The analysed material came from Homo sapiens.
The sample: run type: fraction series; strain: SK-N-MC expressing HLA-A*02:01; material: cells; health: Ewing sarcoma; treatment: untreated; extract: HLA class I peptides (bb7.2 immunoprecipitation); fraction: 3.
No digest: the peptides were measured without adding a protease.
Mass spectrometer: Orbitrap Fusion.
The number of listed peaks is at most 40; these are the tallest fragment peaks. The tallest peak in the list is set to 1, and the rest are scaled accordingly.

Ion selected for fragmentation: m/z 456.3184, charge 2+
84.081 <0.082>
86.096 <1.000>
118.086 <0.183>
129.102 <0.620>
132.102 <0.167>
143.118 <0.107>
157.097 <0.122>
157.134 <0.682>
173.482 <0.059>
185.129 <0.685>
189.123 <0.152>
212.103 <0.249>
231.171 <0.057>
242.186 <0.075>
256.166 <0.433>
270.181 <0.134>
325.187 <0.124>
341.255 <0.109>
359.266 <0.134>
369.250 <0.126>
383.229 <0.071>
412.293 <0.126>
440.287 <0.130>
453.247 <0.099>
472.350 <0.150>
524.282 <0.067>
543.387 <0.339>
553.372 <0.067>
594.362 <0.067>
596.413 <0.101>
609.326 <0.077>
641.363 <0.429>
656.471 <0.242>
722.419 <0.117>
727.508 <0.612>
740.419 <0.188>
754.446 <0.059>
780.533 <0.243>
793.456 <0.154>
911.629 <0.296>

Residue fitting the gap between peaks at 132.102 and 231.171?
Between the peaks lies a gap of 99.069, matching valine (V), for which the residue mass is 99.068.

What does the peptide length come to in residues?
The peptide has 9 residues.

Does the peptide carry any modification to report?
Nope.

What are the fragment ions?
- 132.10: y1
- 231.17: y2
- 359.27: y3
- 472.35: y4
- 543.39: y5
- 656.47: y6
- 727.51: y7
- 185.13: b2
- 256.17: b3
- 369.25: b4
- 440.29: b5
- 553.37: b6
- 780.53: b8
- 341.26: y3-H2O
- 157.13: a2
- 412.29: a5
- 911.63: precursor
- 242.19: internal IK
- 84.08: immonium K-NH3
- 86.10: immonium L/I

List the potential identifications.
ALALAIKVL
Confidence in the match: 0.99
Another precursor seems to contribute: GVLPNIQAV/2 at m/z 455.77, with y1 118.09, b2 157.10, y2 189.12, b3 270.18, b6 594.36, y6 641.36, b7 722.42, y7 754.45, b8 793.46